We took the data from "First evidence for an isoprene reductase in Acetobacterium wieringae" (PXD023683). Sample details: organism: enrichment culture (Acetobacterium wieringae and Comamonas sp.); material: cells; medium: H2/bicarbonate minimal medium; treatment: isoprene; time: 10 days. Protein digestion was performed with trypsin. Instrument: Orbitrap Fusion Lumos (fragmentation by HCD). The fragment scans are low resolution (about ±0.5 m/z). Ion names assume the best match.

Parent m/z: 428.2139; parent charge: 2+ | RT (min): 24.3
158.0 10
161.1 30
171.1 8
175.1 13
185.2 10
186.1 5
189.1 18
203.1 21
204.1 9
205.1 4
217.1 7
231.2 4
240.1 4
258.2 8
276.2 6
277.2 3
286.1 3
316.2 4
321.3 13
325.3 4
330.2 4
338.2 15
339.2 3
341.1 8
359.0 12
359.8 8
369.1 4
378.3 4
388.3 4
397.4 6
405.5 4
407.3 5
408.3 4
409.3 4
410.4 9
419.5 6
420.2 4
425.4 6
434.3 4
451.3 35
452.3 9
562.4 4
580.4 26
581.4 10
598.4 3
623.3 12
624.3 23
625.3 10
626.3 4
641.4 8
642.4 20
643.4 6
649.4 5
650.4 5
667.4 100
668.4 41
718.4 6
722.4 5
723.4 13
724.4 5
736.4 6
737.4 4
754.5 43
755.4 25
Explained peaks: 175.1: y1 +R; 338.2: y2 +Y; 451.3: y3 +L; 580.4: y4 +E; 667.4: y5 +S; 754.5: y6 +S; 189.1: b2 +TS; 276.2: b3 +S; 158.0: y1-NH3; 321.3: y2-NH3; 434.3: y3-NH3; 562.4: y4-H2O; 649.4: y5-H2O; 736.4: y6-H2O; 171.1: b2-H2O; 258.2: b3-H2O; 161.1: a2; 452.3: y3 isotope; 581.4: y4 isotope; 668.4: y5 isotope; 755.4: y6 isotope
Rank 1: TSSELYR (confidence 0.99)
Molecular formula: C36H58N10O14
Intensity explained: 59%
Bonds covered: 6 of 6
Measured neutral mass: 854.413 Da
Stretches of unproven order: none